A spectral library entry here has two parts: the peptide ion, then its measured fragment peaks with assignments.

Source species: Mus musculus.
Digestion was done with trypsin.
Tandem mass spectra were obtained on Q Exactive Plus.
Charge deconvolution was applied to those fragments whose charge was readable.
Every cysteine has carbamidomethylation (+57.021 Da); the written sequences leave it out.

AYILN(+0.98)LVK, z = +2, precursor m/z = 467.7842
69.071 | 0.017; 70.066 | 0.070; 72.082 | 0.118 <imm V>; 84.081 | 0.093 <imm K-NH3>; 86.097 | 0.650 <imm L/I>; 91.058 | 0.052;
92.057 | 0.017; 93.054 | 0.026; 110.072 | 0.038; 114.092 | 0.016; 120.081 | 0.070; 128.107 | 0.053;
129.103 | 0.112 <y1-H2O>; 130.087 | 0.063 <y1-NH3>; 136.076 | 1.000 <imm Y>; 140.144 | 0.030; 147.113 | 0.200 <y1>; 149.023 | 0.018;
159.113 | 0.042; 169.052 | 0.022; 171.112 | 0.020; 175.119 | 0.024; 178.054 | 0.017; 199.181 | 0.097 <internal IL-CO>;
201.124 | 0.045 <internal LN(+0.98)-CO>; 207.113 | 0.846 <a2>; 211.087 | 0.021; 213.159 | 0.015 <internal LV>; 216.547 | 0.022; 227.175 | 0.048 <internal IL>;
228.134 | 0.027; 228.170 | 0.029 <y2-H2O>; 229.118 | 0.085 <internal LN(+0.98)>; 233.165 | 0.025; 235.108 | 0.216 <b2>; 244.166 | 0.020;
246.181 | 0.180 <y2>; 249.160 | 0.091 <internal YI-CO>; 277.155 | 0.025 <internal YI>; 288.648 | 0.016; 314.208 | 0.035; 323.023 | 0.018;
328.186 | 0.040 <internal N(+0.98)LV>; 341.218 | 0.084; 342.202 | 0.125 <internal ILN(+0.98)>; 348.190 | 0.017 <b3>; 359.266 | 0.063 <y3>; 361.027 | 0.021;
362.024 | 0.186; 364.024 | 0.169; 427.292 | 0.040; 434.086 | 0.044; 441.275 | 0.020 <internal LN(+0.98)LV>; 444.286 | 0.029;
449.251 | 0.015; 455.286 | 0.017 <internal ILN(+0.98)L>; 456.284 | 0.022 <y4-H2O>; 474.292 | 0.229 <y4>; 586.397 | 0.020; 587.377 | 0.228 <y5>;
630.388 | 0.015; 688.794 | 0.017; 699.468 | 0.028; 700.462 | 0.202 <y6>
Confidence in the match: firm

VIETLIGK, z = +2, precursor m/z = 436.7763
69.071 | 0.024; 70.066 | 0.023; 72.081 | 0.718 <imm V>; 74.061 | 0.012 <imm T>; 84.045 | 0.026 <imm E-H2O>; 84.081 | 0.048 <imm K-NH3>;
86.097 | 1.000 <imm L/I>; 102.055 | 0.027 <imm E>; 109.076 | 0.016; 110.072 | 0.026; 112.087 | 0.010; 113.071 | 0.211;
120.081 | 0.016; 129.102 | 0.059 <y1-H2O>; 130.086 | 0.022 <y1-NH3>; 147.112 | 0.049 <y1>; 149.023 | 0.026; 157.083 | 0.027;
165.066 | 0.125; 175.119 | 0.070; 185.165 | 0.658 <a2>; 186.124 | 0.042 <y2-H2O>; 187.144 | 0.030 <internal TL-CO>; 195.076 | 0.010;
199.181 | 0.025 <internal LI-CO>; 204.134 | 0.229 <y2>; 213.087 | 0.059 <internal ET-H2O>; 213.159 | 0.109 <b2>; 215.139 | 0.089 <internal TL>; 227.175 | 0.019 <internal LI>;
228.080 | 0.025; 231.097 | 0.042 <internal ET>; 243.134 | 0.031 <internal IE>; 266.114 | 0.012; 271.176 | 0.011; 280.165 | 0.017;
288.203 | 0.028; 298.176 | 0.012; 308.159 | 0.026; 317.218 | 0.168 <y3>; 326.171 | 0.176 <internal IET-H2O>; 328.224 | 0.015 <internal TLI>;
333.192 | 0.015; 338.180 | 0.011; 344.181 | 0.161 <internal IET>; 346.207 | 0.017; 361.214 | 0.011; 401.289 | 0.019;
411.261 | 0.017; 429.271 | 0.021; 430.303 | 0.045 <y4>; 439.256 | 0.031; 457.264 | 0.030 <internal IETL>; 505.253 | 0.011;
514.375 | 0.019; 531.350 | 0.056 <y5>; 615.418 | 0.114; 642.383 | 0.058 <y6-H2O>; 660.392 | 0.200 <y6>; 773.477 | 0.041 <y7>
Confidence in the match: firm

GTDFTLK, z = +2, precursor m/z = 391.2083
57.070 | 0.079; 57.073 | 0.017; 57.941 | 0.016; 60.954 | 0.054; 60.958 | 0.114; 63.843 | 0.019;
69.045 | 0.071; 70.065 | 0.104; 71.086 | 0.118; 72.081 | 0.020; 74.060 | 0.174 <imm T>; 75.537 | 0.018;
80.089 | 0.017; 82.064 | 0.019; 84.045 | 0.024; 84.081 | 0.058 <imm K-NH3>; 86.060 | 0.123; 86.097 | 0.159 <imm L/I>;
88.039 | 0.022 <imm D>; 96.044 | 0.049; 113.071 | 0.171; 114.614 | 0.020; 120.080 | 0.127 <imm F>; 124.580 | 0.018;
129.102 | 0.086 <y1-H2O>; 130.086 | 0.064 <y1-NH3>; 131.081 | 0.210 <a2>; 140.565 | 0.019; 141.065 | 0.081 <b2-H2O>; 147.112 | 0.163 <y1>;
149.023 | 1.000; 159.076 | 0.096 <b2>; 167.033 | 0.111; 171.075 | 0.024; 187.144 | 0.025; 235.107 | 0.036;
242.189 | 0.038; 246.180 | 0.022; 247.183 | 0.024; 256.091 | 0.035 <b3-H2O>; 260.196 | 0.079 <y2>; 263.101 | 0.072;
307.804 | 0.018; 346.138 | 0.072 <internal TDF-H2O>; 356.069 | 0.069; 361.243 | 0.041 <y3>; 364.149 | 0.076 <internal TDF>; 386.193 | 0.019;
508.311 | 0.048 <y4>; 623.339 | 0.097 <y5>; 623.423 | 0.021
Confidence in the match: firm